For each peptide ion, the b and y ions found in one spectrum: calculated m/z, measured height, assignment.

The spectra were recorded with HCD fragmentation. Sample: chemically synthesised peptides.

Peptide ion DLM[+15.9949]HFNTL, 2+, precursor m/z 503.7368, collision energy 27
132.102 68 y1+
229.118 29 b2+
233.150 64 y2+
376.154 8 b3+
387.666 15 b6++
438.189 41 b7++
513.213 25 b4+
631.320 5 y5+
660.281 41 b5+
774.324 100 b6+
778.355 31 y6+
875.372 51 b7+

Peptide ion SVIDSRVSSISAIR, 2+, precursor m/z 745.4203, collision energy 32
175.119 21 y1+
187.108 7 b2+
538.315 100 y10++
733.420 7 y7+
832.489 14 y8+
1202.638 7 b12+

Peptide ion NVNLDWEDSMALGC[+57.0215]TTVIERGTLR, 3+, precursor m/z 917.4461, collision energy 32
175.119 31 y1+
214.119 60 b2+
288.203 8 y2+
328.162 43 b3+
441.246 10 b4+
446.272 8 y4+
602.373 11 y5+
681.862 18 y12++
738.404 12 y13++
773.922 18 y14++
839.442 15 y15++
882.958 100 y16++
940.472 61 y17++
1004.993 58 y18++
1098.033 88 y19++
1155.546 85 y20++
1212.088 25 y21++
1269.110 44 y22++

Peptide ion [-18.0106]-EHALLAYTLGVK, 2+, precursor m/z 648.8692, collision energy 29
147.113 8 y1+
246.181 3 y2+
249.098 67 b2+
303.203 13 y3+
320.135 100 b3+
416.287 8 y4+
433.219 85 b4+
517.334 13 y5+
546.303 34 b5+
593.353 2 y11++
617.341 18 b6+
680.398 30 y6+
751.435 91 y7+
780.404 4 b7+
864.519 81 y8+
881.452 1 b8+
977.603 35 y9+
1048.640 34 y10+
1051.557 5 b10+
1150.625 1 b11+

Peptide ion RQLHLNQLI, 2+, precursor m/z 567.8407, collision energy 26
245.186 4 y2+
285.167 1 b2+
373.245 2 y3+
381.722 9 b6++
398.251 5 b3+
445.751 100 b7++
487.287 2 y4+
502.293 62 b8++
535.310 10 b4+
648.394 11 b5+
737.430 3 y6+
762.437 9 b6+
890.495 7 b7+

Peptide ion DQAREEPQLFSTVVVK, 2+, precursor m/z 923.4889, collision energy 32
147.113 49 y1+
244.093 11 b2+
246.181 52 y2+
315.130 2 b3+
345.250 35 y3+
444.318 10 y4+
471.231 7 b4+
477.717 46 b8++
534.259 100 b9++
545.366 7 y5+
600.274 5 b5+
607.794 75 b10++
632.398 10 y6+
651.310 13 b11++
701.833 2 b12++
729.316 49 b6+
751.368 2 b13++
779.466 5 y7+
800.902 5 b14++
826.369 2 b7+
865.975 14 y15++
954.428 51 b8+
1067.512 61 b9+
1117.662 11 y10+
1214.580 25 b10+
1301.612 8 b11+
1402.660 12 b12+
1501.728 17 b13+
1600.797 17 b14+
1699.865 3 b15+

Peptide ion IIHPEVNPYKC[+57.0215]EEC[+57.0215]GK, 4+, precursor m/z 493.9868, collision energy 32
147.113 5 y1+
204.134 8 y2+
227.175 2 b2+
295.668 7 b5++
364.165 19 y3+
364.234 42 b3+
390.835 36 y9+++
402.224 4 b7++
455.691 16 y7++
493.208 8 y4+
537.223 26 y8++
582.924 7 y14+++
585.750 100 y9++
590.330 34 b5+
622.250 9 y5+
642.771 8 y10++
689.398 23 b6+
692.305 5 y11++
756.827 1 y12++
782.281 40 y6+
803.441 8 b7+
805.353 32 y13++
910.376 24 y7+
1073.439 9 y8+
1170.492 6 y9+

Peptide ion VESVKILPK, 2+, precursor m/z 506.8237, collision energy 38
147.113 75 y1+
229.118 60 b2+
244.166 100 y2+
316.150 22 b3+
357.250 26 y3+
392.768 6 y7++
457.289 7 y8++
470.334 11 y4+
543.314 4 b5+
598.429 20 y5+
656.398 17 b6+
697.497 6 y6+
769.482 16 b7+
784.529 23 y7+
913.572 11 y8+

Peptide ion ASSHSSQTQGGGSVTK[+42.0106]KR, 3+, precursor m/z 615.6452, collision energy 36
159.076 3 b2+
175.119 21 y1+
287.687 12 y4++
303.214 6 y2+
337.221 6 y5++
380.737 6 y6++
383.167 6 b4+
409.248 6 y7++
437.759 17 y8++
466.270 19 y9++
470.199 14 b5+
473.319 13 y3+
530.299 4 y10++
557.231 5 b6+
574.367 69 y4+
673.436 22 y5+
685.290 24 b7+
688.368 4 y13++
731.884 14 y14++
760.468 22 y6+
786.338 13 b8+
817.489 26 y7+
874.510 36 y8+
931.532 100 y9+
1059.591 15 y10+

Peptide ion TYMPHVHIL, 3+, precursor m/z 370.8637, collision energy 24
132.102 18 y1+
245.186 13 y2+
265.118 20 b2+
309.690 33 y5++
358.216 100 y6++
382.245 10 y3+
396.159 3 b3+
423.736 60 y7++
433.703 16 b7++
481.313 8 y4+
490.245 3 b8++
505.268 46 y8++
618.372 13 y5+
630.270 1 b5+
715.425 80 y6+
729.339 3 b6+
846.465 2 y7+
866.398 9 b7+